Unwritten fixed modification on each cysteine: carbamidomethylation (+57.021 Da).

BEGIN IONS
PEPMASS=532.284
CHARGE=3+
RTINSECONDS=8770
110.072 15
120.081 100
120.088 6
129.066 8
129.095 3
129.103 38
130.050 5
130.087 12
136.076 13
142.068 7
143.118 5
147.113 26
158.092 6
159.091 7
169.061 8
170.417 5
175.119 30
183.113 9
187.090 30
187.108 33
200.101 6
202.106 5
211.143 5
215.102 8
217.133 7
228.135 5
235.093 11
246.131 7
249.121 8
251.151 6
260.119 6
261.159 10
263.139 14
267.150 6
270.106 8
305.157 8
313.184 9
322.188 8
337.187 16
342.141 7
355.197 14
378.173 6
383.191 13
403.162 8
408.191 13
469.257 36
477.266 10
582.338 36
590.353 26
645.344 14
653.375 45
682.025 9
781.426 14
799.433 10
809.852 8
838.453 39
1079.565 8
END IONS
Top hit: EGTIQVQGQALFFR picked at isotope +1 (confidence 0.90)
PTMs: none
Molecular formula: C72H112N20O21
Calculated mass: 1592.8311 Da
Protein's organism: Homo sapiens
Neutral mass: 1593.830 Da (M+1 peak)
Interpreted peaks: {"F immonium": 120.081, "y1-17": 158.092, "b2-18": 169.061, "y1": 175.119, "internal QA": 200.101, "internal QV": 228.135, "internal LF": 261.159, "b3-18": 270.106, "y2-17": 305.157, "internal QAL": 313.184, "y2": 322.188, "b4-18": 383.191, "y3": 469.257, "y4": 582.338, "y11-17^2": 645.344, "y5": 653.375, "y6": 781.426, "y7": 838.453}

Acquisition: The sample derives from Homo sapiens. Sample details: material: colon mucosa biopsy; clinical group: rheumatoid arthritis, gastrointestinal healthy; method: label-free LC-MS/MS, Q Exactive Plus, positive DDA. The digest was prepared with trypsin. The fragmentation method was HCD.